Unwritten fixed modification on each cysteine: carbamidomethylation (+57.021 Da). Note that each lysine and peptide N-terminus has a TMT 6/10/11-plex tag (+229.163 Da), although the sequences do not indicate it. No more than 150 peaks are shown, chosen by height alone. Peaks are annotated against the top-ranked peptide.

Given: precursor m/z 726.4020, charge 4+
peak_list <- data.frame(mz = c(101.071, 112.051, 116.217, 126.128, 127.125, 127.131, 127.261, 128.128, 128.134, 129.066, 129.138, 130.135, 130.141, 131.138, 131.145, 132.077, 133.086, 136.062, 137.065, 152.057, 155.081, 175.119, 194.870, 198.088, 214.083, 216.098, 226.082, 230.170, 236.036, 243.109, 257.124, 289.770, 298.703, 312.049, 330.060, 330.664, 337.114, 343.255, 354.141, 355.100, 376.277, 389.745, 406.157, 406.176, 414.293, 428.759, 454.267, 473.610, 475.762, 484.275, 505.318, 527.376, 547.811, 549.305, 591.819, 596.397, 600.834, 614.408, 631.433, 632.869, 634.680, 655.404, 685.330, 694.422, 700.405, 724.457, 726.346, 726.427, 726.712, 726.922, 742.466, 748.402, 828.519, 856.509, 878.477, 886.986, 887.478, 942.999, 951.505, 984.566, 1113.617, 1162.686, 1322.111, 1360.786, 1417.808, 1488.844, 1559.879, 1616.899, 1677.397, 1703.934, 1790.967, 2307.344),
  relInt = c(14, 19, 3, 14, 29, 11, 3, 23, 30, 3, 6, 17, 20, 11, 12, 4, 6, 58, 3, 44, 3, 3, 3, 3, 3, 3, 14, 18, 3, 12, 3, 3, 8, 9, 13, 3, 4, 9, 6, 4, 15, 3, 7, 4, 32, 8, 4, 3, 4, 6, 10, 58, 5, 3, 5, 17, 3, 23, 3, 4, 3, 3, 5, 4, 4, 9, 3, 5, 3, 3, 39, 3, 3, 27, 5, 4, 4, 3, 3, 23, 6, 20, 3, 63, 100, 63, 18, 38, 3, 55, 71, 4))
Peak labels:
376.277  y1
505.318  y2
748.402  y4
1162.686  y6
1360.786  y8
454.267  y8 3+
1417.808  y9
1488.844  y10
1559.879  y11
1616.899  y12
1703.934  y13
1790.967  y14
343.255  b1
414.293  b2
527.376  b3
614.408  b4
742.466  b5
856.509  b6
984.566  b7
700.405  y9-H2O 2+
886.986  y14-H2O 2+
951.505  y15-NH3 2+
596.397  b4-H2O
724.457  b5-H2O
828.519  a6
129.066  int GA
155.081  int GP
198.088  int SQ-H2O
216.098  int SQ
243.109  int QN
257.124  int QQ
101.071  imm(Q)
230.170  tag ion
126.128  reporter
127.125  reporter
127.131  reporter
128.128  reporter
128.134  reporter
129.138  reporter
130.135  reporter
130.141  reporter
131.138  reporter
131.145  reporter
Plausible peptides:
1) LALSQNQQSSGAAGPTGKNEEK | very high, 99%
Error: +0.8 ppm | Bond coverage: 18 of 21 | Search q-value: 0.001 | Species: Homo sapiens | Neutral mass: 2901.579 Da | Order taken from the database: P15-T16, G17-K18, N19-E20

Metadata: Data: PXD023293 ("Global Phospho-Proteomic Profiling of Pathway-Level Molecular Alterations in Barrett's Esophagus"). Taxonomy: Homo sapiens. Experimental condition: material: esophageal biopsy; multiplexed: Barrett's esophagus, paired adjacent normal and non-Barrett's control biopsies. Protease used: trypsin. Tandem mass spectra were obtained on Q Exactive HF-X. Note that fragments of known charge are reported as if singly charged.